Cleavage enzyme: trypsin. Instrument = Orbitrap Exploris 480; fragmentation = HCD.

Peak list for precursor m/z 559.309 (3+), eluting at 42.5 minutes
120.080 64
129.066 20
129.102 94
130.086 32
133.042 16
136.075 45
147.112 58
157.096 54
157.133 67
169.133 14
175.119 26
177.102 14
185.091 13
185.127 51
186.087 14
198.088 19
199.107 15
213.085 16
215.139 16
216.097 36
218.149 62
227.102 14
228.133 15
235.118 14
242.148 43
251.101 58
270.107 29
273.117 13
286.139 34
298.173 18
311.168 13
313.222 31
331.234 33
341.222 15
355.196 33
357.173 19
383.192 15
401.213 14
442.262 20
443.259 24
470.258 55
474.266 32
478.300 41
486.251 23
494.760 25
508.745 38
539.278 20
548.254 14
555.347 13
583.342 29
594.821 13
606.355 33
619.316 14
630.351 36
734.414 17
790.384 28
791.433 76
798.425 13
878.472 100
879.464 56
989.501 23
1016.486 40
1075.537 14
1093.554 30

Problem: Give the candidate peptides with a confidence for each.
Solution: LAGVELSQSGQQFLAK
Confidence: 90%

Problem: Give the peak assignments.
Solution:
mz,ion
147.112,y1
218.149,y2
331.234,y3
478.300,y4
606.355,y5
734.414,y6
791.433,y7
878.472,y8
1093.554,y10
185.127,b2
242.148,b3
341.222,b4
470.258,b5
583.342,b6
798.425,b8
129.102,y1-H2O
130.086,y1-NH3
313.222,y3-H2O
989.501,y9-NH3
494.760,y9-H2O^2
1075.537,y10-H2O
594.821,y11-H2O^2
157.133,a2
442.262,a5
555.347,a6
129.066,internal AG
157.096,internal GV
186.087,internal GQ
198.088,internal SQ-H2O
216.097,internal SQ
228.133,internal AGV
273.117,internal QSG
286.139,internal GVE
357.173,internal AGVE
120.080,imm F

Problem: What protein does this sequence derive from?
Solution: Mitochondrial import inner membrane translocase subunit Tim21 (CELE_F32A11.1, O62198), residues 124 to 139; number of other genes with the same peptide: 1.

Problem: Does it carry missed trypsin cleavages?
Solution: None.